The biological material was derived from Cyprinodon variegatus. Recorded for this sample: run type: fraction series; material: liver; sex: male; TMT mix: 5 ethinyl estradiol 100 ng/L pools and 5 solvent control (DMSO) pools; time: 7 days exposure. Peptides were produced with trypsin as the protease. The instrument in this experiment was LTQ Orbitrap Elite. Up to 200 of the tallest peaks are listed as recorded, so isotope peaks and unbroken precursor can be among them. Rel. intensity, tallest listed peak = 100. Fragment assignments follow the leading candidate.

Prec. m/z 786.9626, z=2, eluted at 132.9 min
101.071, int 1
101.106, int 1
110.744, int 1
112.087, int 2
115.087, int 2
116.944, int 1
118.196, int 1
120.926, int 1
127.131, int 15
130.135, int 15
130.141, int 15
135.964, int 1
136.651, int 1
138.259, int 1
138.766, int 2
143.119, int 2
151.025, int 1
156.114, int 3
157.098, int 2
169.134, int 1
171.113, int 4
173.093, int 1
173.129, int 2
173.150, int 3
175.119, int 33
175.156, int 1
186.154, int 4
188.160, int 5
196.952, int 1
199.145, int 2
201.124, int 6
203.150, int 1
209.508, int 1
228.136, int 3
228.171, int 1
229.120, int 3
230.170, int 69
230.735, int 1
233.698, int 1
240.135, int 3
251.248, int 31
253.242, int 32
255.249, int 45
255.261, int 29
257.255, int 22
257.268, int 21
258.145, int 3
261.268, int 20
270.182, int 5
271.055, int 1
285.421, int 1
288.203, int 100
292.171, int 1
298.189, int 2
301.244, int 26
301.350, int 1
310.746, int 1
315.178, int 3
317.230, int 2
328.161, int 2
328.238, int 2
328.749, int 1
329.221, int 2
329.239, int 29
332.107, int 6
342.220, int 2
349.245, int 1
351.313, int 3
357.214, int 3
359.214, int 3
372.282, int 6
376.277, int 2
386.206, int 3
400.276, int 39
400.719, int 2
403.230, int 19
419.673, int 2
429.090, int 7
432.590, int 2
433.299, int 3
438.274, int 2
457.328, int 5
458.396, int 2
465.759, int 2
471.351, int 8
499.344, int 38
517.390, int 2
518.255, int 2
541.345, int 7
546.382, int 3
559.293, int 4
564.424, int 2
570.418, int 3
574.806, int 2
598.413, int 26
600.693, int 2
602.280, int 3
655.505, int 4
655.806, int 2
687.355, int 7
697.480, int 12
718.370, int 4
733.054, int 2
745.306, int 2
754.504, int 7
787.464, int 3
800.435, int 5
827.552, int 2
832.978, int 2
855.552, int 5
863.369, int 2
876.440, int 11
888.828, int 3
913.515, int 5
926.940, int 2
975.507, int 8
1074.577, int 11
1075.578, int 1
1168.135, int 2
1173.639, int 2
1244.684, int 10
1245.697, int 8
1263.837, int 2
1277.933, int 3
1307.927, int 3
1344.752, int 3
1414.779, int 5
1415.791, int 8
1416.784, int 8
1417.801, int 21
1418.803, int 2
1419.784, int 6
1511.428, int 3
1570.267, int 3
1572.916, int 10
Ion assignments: y1+ 175.119; y2+ 288.203; y3+ 403.230; y4+ 518.255; y6+ 718.370; y8+ 876.440; y9+ 975.507; y10+ 1074.577; y11+ 1173.639; y12+ 1244.684; b1+ 329.239; b2+ 400.276; b3+ 499.344; b4+ 598.413; b5+ 697.480; b6+ 754.504; b7+ 855.552; y3-NH3+ 386.206; y5-NH3+ 602.280; a1+ 301.244; a2+ 372.282; a3+ 471.351; a4+ 570.418; a7+ 827.552; prec+ 1572.916; AV-CO internal 143.119; VG internal 157.098; AV internal 171.113; TV-CO internal 173.129; VV internal 199.145; TV internal 201.124; DI internal 229.120; VGT-H2O internal 240.135; VGT internal 258.145; AVV internal 270.182; TDD internal 332.107; VVGT internal 357.214; immonium R-NH3 112.087; tag ion 230.170; tag reporter 127.131; tag reporter 130.135; tag reporter 130.141; y10+ iso1 1075.578; y12+ iso1 1245.697
Suggested sequence: (tmt)-VAVVVGTVTDDIR (confident, 99%)
Elemental formula: C66[13C]4H122N17[15N]O22
Calculated mass: 1571.9086 Da
Error: +1.3 ppm
Intensity explained: 57%
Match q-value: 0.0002
Order not fixed by the main ion series: V8-T9